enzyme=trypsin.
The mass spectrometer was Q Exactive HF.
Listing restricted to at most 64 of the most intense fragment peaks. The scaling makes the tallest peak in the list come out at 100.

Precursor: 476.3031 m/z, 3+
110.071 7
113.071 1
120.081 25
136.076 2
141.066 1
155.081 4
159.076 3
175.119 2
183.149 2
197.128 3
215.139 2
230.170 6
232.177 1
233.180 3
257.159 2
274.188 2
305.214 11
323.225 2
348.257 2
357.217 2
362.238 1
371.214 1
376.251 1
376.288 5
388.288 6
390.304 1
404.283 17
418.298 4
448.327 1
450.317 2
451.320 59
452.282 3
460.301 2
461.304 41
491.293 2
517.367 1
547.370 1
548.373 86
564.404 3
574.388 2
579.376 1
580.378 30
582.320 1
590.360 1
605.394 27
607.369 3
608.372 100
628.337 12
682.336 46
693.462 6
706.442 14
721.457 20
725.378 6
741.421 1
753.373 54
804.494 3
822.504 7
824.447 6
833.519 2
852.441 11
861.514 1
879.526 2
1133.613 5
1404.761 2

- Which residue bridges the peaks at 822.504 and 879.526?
  Delta = 57.022; match: glycine (G) (residue mass 57.021).

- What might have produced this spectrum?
  [+304.2071]-VGFITGPK[+304.2071] (99%)

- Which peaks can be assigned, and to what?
  - 451.32: y1
- 548.37: y2
- 605.39: y3
- 706.44: y4
- 404.28: b1
- 461.30: b2
- 608.37: b3
- 721.46: b4
- 822.50: b5
- 879.53: b6
- 590.36: b3-H2O
- 804.49: b5-H2O
- 861.51: b6-H2O
- 376.29: a1
- 580.38: a3
- 693.46: a4
- 141.07: int. TG-H2O
- 155.08: int. GP
- 159.08: int. TG
- 197.13: int. IT-H2O
- 215.14: int. IT
- 120.08: imm F
- 305.21: whole tag

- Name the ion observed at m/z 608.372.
  The peak at m/z 608.372 is assigned to b3, which represents the first 3 residues (VGF), charge 1+.

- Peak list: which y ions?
  y1, y2, y3 and y4.